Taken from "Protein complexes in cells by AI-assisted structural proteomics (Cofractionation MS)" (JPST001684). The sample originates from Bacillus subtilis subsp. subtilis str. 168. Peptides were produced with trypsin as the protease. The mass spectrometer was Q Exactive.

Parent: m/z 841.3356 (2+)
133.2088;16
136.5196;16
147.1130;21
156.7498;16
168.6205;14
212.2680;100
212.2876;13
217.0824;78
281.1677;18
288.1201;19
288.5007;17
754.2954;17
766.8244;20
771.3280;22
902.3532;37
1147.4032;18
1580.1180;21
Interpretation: TDADDYVMHEDNEK, probable
PTMs: none; Theoretical neutral mass: 1680.6573 Da; Precursor mass error: -0.4 ppm; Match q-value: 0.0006; Source protein: Uncharacterized protein YvbH (yvbH, O32245); Position in protein: 27-40; Organism: Bacillus subtilis; Order taken from the database: T1-D2, D4-M8, H9-E13
What each peak is: {"b2": 217.0824, "y6": 771.3280, "y1": 147.1130, "b3": 288.1201, "y6-NH3": 754.2954}